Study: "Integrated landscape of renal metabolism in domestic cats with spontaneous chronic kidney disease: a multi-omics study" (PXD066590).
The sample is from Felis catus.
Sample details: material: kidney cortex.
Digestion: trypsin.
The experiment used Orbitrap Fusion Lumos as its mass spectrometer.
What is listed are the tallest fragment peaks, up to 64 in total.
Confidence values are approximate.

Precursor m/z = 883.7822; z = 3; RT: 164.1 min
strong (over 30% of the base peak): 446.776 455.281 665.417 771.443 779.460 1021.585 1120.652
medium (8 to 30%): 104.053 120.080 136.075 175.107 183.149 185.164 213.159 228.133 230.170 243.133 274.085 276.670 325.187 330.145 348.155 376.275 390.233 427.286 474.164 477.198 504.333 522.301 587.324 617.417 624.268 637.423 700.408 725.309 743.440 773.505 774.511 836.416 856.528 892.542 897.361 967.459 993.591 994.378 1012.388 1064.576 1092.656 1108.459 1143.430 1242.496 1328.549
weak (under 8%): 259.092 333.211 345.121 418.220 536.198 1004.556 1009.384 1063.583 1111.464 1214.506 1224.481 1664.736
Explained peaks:
m/z 175.107: y(2) +VG
m/z 455.281: b(3) +[TMT6plex]-GPA
m/z 665.417: b(5) +PL
m/z 779.460: b(6) +N
m/z 892.542: b(7) +L
m/z 1021.585: b(8) +E
m/z 1120.652: b(9) +V
m/z 1004.556: b(8)-NH3
m/z 427.286: a(3)
m/z 637.423: a(5)
m/z 993.591: a(8)
m/z 1092.656: a(9)
m/z 185.164: internal-VI-CO
m/z 213.159: internal-VI
m/z 228.133: internal-LN
m/z 243.133: internal-LE
m/z 325.187: internal-PLN
m/z 330.145: internal-PSY-H2O
m/z 348.155: internal-PSY
m/z 477.198: internal-PSYE
m/z 624.268: internal-PSYEF
m/z 725.309: internal-PSYEFT
m/z 104.053: Imm-M
m/z 120.080: Imm-F
m/z 136.075: Imm-Y
m/z 230.170: cleaved tag
Proposed peptide: [TMT6plex]-GPAPLNLEVPSYEFTGDDMVIVG
Estimated probability: 0.90
Modified residues: a TMT 6/10/11-plex tag on the N-terminus
Elemental formula: C117[13C]4H186N25[15N]O38S
Calculated mass: 2648.3247 Da
Bonds covered: 7 of 22
Source protein: Cytochrome b-c1 complex subunit Rieske, mitochondrial (UQCRFS1, A0ABI7W692)
Observed mass: 2648.325 Da
Order not shown by the fragments: G1-A3, P4-L5, P10-I21, V22-G23